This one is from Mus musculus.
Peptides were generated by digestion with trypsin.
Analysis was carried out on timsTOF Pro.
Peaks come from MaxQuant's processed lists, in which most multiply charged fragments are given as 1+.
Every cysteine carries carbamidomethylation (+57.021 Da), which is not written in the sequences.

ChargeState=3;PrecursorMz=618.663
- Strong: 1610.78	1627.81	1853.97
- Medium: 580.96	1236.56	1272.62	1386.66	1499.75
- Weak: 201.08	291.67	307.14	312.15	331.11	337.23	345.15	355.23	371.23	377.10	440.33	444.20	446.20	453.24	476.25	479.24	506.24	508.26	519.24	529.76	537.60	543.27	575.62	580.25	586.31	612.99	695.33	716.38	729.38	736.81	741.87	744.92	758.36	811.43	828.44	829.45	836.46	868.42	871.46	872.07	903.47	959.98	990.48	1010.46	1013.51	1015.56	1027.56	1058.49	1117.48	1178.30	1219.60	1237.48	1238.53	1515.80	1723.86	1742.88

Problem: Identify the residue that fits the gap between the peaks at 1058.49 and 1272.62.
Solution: The step is 214.13; lysine (K) with hydroxyisobutyrylation has residue mass 214.13 and matches it.

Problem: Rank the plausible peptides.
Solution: ILQINK[+86.0368]DDVTALHCK
Chance of being right: 90%

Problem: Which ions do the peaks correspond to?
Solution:
m/z 307.14: y2
m/z 444.20: y3
m/z 729.38: y6
m/z 828.44: y7
m/z 1058.49: y9
m/z 529.76: y9^2
m/z 1272.62: y10
m/z 1386.66: y11
m/z 1499.75: y12
m/z 1627.81: y13
m/z 543.27: y13^3
m/z 580.96: y14^3
m/z 355.23: b3
m/z 811.43: y7-NH3
m/z 741.87: y12-NH3^2
m/z 1610.78: y13-NH3
m/z 1723.86: y14-NH3
m/z 337.23: b3-H2O
m/z 612.99: precursor-NH3^3
m/z 1853.97: precursor